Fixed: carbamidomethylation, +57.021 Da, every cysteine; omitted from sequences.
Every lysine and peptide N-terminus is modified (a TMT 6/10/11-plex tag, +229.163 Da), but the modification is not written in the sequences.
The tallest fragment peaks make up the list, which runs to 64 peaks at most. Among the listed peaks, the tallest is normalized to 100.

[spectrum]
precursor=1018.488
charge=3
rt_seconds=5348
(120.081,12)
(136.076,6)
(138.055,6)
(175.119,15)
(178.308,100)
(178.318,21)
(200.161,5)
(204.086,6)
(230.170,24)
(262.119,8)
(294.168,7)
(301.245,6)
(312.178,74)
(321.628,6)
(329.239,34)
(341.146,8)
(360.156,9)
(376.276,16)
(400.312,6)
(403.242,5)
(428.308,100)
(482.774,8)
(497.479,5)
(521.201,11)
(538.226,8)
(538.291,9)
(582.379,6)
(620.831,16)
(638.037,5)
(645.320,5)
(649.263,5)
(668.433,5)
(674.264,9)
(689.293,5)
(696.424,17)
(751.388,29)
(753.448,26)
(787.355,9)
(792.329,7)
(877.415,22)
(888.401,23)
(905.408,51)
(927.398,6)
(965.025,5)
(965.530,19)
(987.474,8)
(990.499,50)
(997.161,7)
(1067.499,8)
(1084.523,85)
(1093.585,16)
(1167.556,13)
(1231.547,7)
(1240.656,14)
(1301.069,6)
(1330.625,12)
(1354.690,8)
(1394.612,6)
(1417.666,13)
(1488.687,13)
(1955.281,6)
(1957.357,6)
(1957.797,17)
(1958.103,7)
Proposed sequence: VVPGNGPDQFNFASYM[Oxidation]PVTLSCDHR
P(correct): 99%
Other possibilities: none
PTMs: oxidation on M16
Elemental formula: C131[13C]4H202N35[15N]O41S2
Backbone bonds with an ion: 18 of 24
From protein: Dihydrolipoyllysine-residue acetyltransferase component 3 of pyruvate dehydrogenase complex, mitochondrial (At1g54220, Q5M729)
Neutral mass: 3052.442 Da
Order not shown by the fragments: P3-G4, P7-D8, F12-S14, S21-D23
Identified fragments: b2 at 428.308, y9 at 1084.523, y2 at 312.178, b1 at 329.239, b6 at 753.448, intact tag at 230.170, y7 at 888.401, b8 at 965.530, b5 at 696.424, b9 at 1093.585, y1 at 175.119, b10 at 1240.656, y10-CH4SO at 1167.556, y13-CH4SO at 1488.687, imm F at 120.081, y11-CH4SO at 1330.625, y5 at 674.264, y6 at 787.355, y8 at 987.474, b11 at 1354.690, int. PGNGPD at 538.226, y9-NH3 at 1067.499, int. PDQ at 341.146, int. FN at 262.119, y10 at 1231.547, prec-CH4SO+++ at 997.161, y2-H2O at 294.168, y11 at 1394.612, a1 at 301.245, b4 at 582.379, a2 at 400.312, imm Y at 136.076, y11-NH3++ at 689.293, a5 at 668.433

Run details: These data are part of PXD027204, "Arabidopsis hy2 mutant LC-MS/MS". The biological source of the sample is Arabidopsis thaliana. Seedlings lysed in urea/SDS buffer, FASP digestion, TMT6 labelling, offline pre-fractionation on Ultimate 3000, nano-LC-MS/MS on Orbitrap Fusion Lumos with EASY-nLC; Proteome Discoverer 2.1 and Scaffold Q+. Recorded for this sample: strain: Col-4; material: seedlings; genotype: wild type; medium: half-strength Murashige and Skoog, 1% sucrose, agar; fraction: 5. The digest was prepared with trypsin. The instrument in this experiment was Orbitrap Fusion Lumos; ions were fragmented by HCD.